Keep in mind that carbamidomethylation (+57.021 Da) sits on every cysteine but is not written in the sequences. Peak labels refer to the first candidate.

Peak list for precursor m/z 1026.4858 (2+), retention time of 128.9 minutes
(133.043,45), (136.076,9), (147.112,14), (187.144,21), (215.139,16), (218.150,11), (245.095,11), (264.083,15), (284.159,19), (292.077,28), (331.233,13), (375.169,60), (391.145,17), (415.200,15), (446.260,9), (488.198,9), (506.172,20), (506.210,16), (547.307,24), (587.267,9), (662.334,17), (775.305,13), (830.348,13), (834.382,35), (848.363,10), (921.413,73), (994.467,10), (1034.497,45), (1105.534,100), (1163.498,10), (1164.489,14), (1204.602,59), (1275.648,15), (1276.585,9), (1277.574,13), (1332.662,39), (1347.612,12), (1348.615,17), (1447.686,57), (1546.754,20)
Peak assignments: 147.112 is y1 +K, 218.150 is y2 +A, 331.233 is y3 +L, 446.260 is y4 +N(deam), 547.307 is y5 +T, 662.334 is y6 +D, 834.382 is y8 +GD, 921.413 is y9 +S, 1034.497 is y10 +L, 1105.534 is y11 +A, 1204.602 is y12 +V, 1275.648 is y13 +A, 1332.662 is y14 +G, 1447.686 is y15 +D, 1546.754 is y16 +V, 215.139 is b2 +TL, 375.169 is b3 +C, 506.210 is b4 +M, 848.363 is b8, 488.198 is b4-H2O, 587.267 is b5-H2O, 830.348 is b8-H2O, 187.144 is a2, 264.083 is internal CM-CO, 292.077 is internal CM, 391.145 is internal CMV, 506.172 is internal CMVD, 133.043 is imm. C(cam)
Putative IDs:
* TLCMVDGAVALSGDDTN(deam)LAK [0.99]
Modified residues: deamidation on N17 | Elemental formula: C84H142N22O33S2 | Theoretical neutral mass: 2050.9551 Da | Share of listed intensity explained: 84% | Cleavages seen: 17 of 19

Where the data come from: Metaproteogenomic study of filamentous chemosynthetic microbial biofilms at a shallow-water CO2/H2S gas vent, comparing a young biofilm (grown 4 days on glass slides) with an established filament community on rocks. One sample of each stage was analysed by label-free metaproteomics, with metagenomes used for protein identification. Experimental condition: organism: microbial mat metagenome (Epsilon- and Gammaproteobacteria); material: filamentous microbial biofilm; setting: shallow-water marine gas vent, about 3 m depth; extract: total protein, Laemmli buffer and urea, in-gel trypsin digest; method: label-free nanoLC-MS/MS, C18, Q Exactive HF, data-dependent acquisition. Proteolytic enzyme: trypsin.